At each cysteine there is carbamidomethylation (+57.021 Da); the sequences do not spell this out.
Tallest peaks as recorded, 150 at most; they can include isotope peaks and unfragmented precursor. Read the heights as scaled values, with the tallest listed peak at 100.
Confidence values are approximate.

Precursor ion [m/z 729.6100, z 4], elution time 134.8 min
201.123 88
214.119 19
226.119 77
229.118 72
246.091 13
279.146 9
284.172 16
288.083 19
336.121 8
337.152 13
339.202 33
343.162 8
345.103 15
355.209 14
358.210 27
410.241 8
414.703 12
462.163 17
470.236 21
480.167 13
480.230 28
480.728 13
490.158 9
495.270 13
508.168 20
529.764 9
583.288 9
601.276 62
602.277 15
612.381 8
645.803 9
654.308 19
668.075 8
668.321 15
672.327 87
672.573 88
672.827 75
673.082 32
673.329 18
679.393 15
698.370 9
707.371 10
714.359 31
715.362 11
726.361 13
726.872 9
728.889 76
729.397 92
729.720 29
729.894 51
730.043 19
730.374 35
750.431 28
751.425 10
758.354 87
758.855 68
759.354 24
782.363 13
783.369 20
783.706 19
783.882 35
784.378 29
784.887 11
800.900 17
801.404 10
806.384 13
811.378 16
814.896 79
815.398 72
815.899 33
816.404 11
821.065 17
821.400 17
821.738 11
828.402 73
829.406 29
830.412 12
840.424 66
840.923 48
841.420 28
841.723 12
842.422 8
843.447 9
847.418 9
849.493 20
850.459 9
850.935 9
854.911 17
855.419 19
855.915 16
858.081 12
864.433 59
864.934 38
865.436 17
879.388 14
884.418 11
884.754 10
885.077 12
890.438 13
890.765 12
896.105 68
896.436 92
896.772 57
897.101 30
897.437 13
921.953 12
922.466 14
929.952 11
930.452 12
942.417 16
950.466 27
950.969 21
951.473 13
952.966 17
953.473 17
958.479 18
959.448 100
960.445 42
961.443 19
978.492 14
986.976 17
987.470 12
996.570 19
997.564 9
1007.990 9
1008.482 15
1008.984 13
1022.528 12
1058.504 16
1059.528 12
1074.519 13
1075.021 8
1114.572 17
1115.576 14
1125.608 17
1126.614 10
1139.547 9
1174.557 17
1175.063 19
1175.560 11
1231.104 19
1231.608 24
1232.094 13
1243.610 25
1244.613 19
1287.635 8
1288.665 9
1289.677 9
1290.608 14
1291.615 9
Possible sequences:
1) VEPQLAEDQPVHGDLDLVMNLMDAHK isolated at M+1	0.90
Mods: none; Elemental formula: C125H200N34O42S2; Intensity explained: 54%; Cleavages seen: 17 of 25; Organism: Homo sapiens; Neutral mass: 2914.411 Da (M+1 peak)
Assigned peaks: y2 (284.172), y3 (355.209), y4 (470.236), y5 (601.276), y6 (714.359), y7 (828.402), y7(2+) (414.703), y8 (959.448), y8(2+) (480.230), y9 (1058.504), y9(2+) (529.764), y15(2+) (854.911), y17(2+) (952.966), y19(2+) (1074.519), y21(2+) (1174.557), y21(3+) (783.369), y22(2+) (1231.104), y22(3+) (821.065), y24(3+) (896.105), b2 (229.118), b12(2+) (672.327), b14(2+) (758.354), b15(2+) (814.896), b18(2+) (978.492), y7-NH3 (811.378), y8-NH3 (942.417), y18-H2O(2+) (1007.990), y18-NH3(2+) (1008.482), b15-NH3(2+) (806.384), a2 (201.123), PQ internal (226.119), MN internal (246.091), PQL internal (339.202), PQLA internal (410.241), PQLAED internal (654.308), y8(2+) iso1 (480.728), y5 iso1 (602.277), b12(2+) iso1 (672.827), b12(2+) iso2 (673.329), y6 iso1 (715.362), b14(2+) iso1 (758.855), b14(2+) iso2 (759.354), y21(3+) iso1 (783.706), b15(2+) iso1 (815.398), b15(2+) iso2 (815.899), b15(2+) iso3 (816.404), y22(3+) iso1 (821.400), y22(3+) iso2 (821.738), y7 iso1 (829.406), y7 iso2 (830.412), y15(2+) iso1 (855.419), y15(2+) iso2 (855.915), y24(3+) iso1 (896.436), y24(3+) iso2 (896.772), y24(3+) iso3 (897.101), y17(2+) iso1 (953.473), y8 iso1 (960.445), y8 iso2 (961.443), y18-NH3(2+) iso1 (1008.984), y19(2+) iso1 (1075.021), y21(2+) iso1 (1175.063), y21(2+) iso2 (1175.560), y22(2+) iso1 (1231.608)

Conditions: The biological source of the sample is Homo sapiens. Conditions of this sample: material: glioblastoma cell line cells. Fragmentation by HCD.